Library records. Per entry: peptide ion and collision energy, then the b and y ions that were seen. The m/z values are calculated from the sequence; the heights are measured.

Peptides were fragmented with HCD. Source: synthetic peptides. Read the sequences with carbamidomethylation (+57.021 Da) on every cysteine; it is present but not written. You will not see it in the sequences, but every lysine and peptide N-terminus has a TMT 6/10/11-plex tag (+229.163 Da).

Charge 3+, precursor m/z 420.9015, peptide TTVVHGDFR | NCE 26
175.1190   6 y1
316.1510   82 y5++
322.1874   100 y2
331.2179   2 b1
365.6852   10 y6++
384.2343   19 b5++
412.7450   6 b6++
432.2656   30 b2
437.2143   5 y3
465.7432   1 y8++
470.2585   53 b7++
494.2358   67 y4
531.3340   93 b3
543.7927   2 b8++
630.4024   91 b4
631.2947   58 y5
730.3631   8 y6

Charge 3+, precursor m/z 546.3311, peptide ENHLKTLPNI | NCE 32
132.1019   2 y1
246.1448   8 y2
305.6609   13 b3++
343.1976   57 y3
359.2128   2 b1
362.2030   6 b4++
456.2816   3 y4
473.2557   4 b2
540.8319   26 b5++
591.3558   40 b6++
610.3146   9 b3
639.8902   4 y9++
647.8978   100 b7++
753.4457   10 b9++
914.5872   3 y6

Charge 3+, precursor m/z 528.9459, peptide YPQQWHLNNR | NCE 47
175.1190   19 y1
289.1619   5 y2
327.1775   5 y5++
393.2336   100 b1
403.2048   14 y3
490.2863   7 b2
516.2889   29 y4
618.3448   20 b3
653.3478   16 y5
746.4034   8 b4
839.4271   3 y6
967.4857   1 y7

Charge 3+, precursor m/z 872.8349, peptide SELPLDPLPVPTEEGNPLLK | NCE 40
317.2022   6 b1
350.2520   2 y4++
376.2757   56 y1
446.2448   50 b2
489.3598   35 y2
559.3289   83 b3
602.4438   10 y3
615.3506   2 y9++
656.3817   9 b4
663.8770   2 y10++
699.4966   74 y4
769.4657   16 b5
813.5396   6 y5
870.5610   12 y6
884.4927   100 b6
981.5454   7 b7
999.6036   6 y7
1094.6295   14 b8
1128.6462   3 y8
1229.6938   3 y9
1290.7506   1 b10
1326.7467   12 y10

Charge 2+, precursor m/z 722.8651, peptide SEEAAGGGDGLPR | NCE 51
175.1190   78 y1
272.1717   62 y2
317.2022   43 b1
385.2558   5 y3
442.2773   97 y4
446.2448   58 b2
500.2463   5 y11++
575.2874   100 b3
646.3245   72 b4
671.3471   3 y7
717.3616   22 b5
728.3686   5 y8
774.3831   12 b6
799.4057   3 y9
831.4046   5 b7
870.4428   5 y10
888.4260   3 b8
1003.4530   12 b9
1060.4745   3 b10

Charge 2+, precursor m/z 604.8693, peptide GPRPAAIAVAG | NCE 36
147.0764   13 y2
246.1448   3 y3
287.1917   2 b1
354.7213   1 b5++
390.2399   7 b6++
446.7820   22 b7++
482.3005   100 b8++
531.8347   75 b9++
540.3455   2 b3
567.3533   31 b10++
779.4725   3 b6
892.5566   5 b7
922.5469   1 y10
963.5937   20 b8
1062.6621   4 b9

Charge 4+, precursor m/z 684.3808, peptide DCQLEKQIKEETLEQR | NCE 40
175.1190   85 y1
303.1775   100 y2
345.1971   60 b1
432.2201   8 y3
505.2278   19 b2
545.3042   11 y4
611.0287   8 b9+++
616.8391   13 b6++
620.7034   5 y11+++
631.3511   8 y8++
633.2864   36 b3
646.3519   24 y5
680.8684   20 b7++
697.0571   14 b11+++
730.7396   10 b12+++
737.4104   9 b8++
746.3704   16 b4
768.4343   7 b13+++
775.3945   17 y6
797.4420   9 y15+++
811.4485   12 b14+++
875.4130   22 b5
904.4371   14 y7

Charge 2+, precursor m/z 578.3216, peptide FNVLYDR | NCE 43
175.1190   100 y1
290.1459   6 y2
377.2386   16 b1
453.2092   6 y3
491.2816   53 b2
566.2933   6 y4
590.3500   42 b3
665.3617   4 y5
703.4340   16 b4
779.4046   6 y6
866.4974   2 b5
981.5243   6 b6

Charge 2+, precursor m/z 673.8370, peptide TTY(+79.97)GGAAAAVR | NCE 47
175.1190   100 y1
274.1874   12 y2
331.2179   21 b1
345.2245   12 y3
416.2616   11 y4
432.2656   10 b2
487.2987   7 y5
558.3358   3 y6
615.3573   4 y7
672.3787   8 y8
675.2952   3 b3
732.3167   2 b4
789.3381   19 b5
860.3752   15 b6
915.4084   2 y9
931.4124   7 b7
1002.4495   3 b8
1016.4561   2 y10
1172.5551   1 b10

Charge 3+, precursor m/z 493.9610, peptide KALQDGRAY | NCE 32
182.0812   33 y1
253.1183   8 y2
294.2177   9 b1++
329.7362   11 b2++
386.2783   13 b3++
450.3076   14 b4++
466.2408   60 y4
507.8210   100 b5++
536.3318   12 b6++
581.2678   4 y5
709.3264   11 y6
822.4105   6 y7
893.4476   9 y8